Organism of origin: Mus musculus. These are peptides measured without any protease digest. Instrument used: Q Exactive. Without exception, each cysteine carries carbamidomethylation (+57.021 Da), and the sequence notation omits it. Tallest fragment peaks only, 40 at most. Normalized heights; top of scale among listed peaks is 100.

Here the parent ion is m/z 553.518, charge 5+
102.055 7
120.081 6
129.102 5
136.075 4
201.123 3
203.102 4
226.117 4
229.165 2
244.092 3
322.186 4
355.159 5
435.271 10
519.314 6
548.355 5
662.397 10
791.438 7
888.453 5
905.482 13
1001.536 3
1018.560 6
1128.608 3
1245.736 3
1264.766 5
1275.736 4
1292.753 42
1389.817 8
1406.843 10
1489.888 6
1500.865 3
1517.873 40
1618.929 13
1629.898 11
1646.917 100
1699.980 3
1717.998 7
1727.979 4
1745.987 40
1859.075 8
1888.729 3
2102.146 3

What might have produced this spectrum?
RPKHPIKHQGLPQEVLNENLLRF, very high, 99%

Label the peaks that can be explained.
- y2, 322.19
- y3, 435.27
- y4, 548.36
- y5, 662.40
- y6, 791.44
- y7, 905.48
- y8, 1018.56
- b4, 519.31
- b11, 1292.75
- b12, 1389.82
- b13, 1517.87
- b14, 1646.92
- b15, 1745.99
- b16, 1859.08
- b18, 2102.15
- y7-NH3, 888.45
- y8-NH3, 1001.54
- b11-NH3, 1275.74
- b13-NH3, 1500.87
- b14-NH3, 1629.90
- b15-H2O, 1727.98
- a11, 1264.77
- a13, 1489.89
- a14, 1618.93
- a15, 1718.00
- internal PQ, 226.12
- internal NE, 244.09
- internal PQE, 355.16
- imm E, 102.06
- imm F, 120.08

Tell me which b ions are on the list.
b4, b11, b12, b13, b14, b15, b16 and b18.